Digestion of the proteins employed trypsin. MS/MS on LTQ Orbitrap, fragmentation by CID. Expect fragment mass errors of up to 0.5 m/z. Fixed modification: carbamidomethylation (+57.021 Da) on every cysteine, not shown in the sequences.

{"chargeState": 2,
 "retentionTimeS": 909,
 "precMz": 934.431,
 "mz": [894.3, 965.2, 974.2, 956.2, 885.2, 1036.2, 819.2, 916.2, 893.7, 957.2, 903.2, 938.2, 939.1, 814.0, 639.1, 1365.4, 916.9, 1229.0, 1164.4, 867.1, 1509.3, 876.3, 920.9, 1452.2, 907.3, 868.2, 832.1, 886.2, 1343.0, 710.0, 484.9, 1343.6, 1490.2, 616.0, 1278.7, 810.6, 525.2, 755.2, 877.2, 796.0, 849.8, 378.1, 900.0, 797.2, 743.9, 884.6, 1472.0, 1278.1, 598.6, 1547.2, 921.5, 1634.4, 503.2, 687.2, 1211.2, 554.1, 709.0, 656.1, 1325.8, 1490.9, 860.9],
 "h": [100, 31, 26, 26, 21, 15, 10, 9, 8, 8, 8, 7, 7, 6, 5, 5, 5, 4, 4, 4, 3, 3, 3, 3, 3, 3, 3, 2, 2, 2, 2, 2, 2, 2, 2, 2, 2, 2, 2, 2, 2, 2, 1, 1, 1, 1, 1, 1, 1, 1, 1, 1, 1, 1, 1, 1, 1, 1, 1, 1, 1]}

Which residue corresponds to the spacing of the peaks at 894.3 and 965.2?
The gap amounts to 70.9; the matching residue is alanine (A) at residue mass 71.0.

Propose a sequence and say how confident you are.
ETGAGSSNQAAPSANFGSSK (confident, 99%)

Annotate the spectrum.
894.3 is y9; 965.2 is y10; 974.2 is b11; 956.2 is b11-H2O; 885.2 is b10-H2O; 1036.2 is y11; 819.2 is y18++; 903.2 is b10; 814.0 is b9-H2O; 639.1 is y6; 1365.4 is y14; 1164.4 is y12; 876.3 is y9-H2O; 832.1 is b9; 710.0 is y7; 484.9 is b6-H2O

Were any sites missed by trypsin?
No.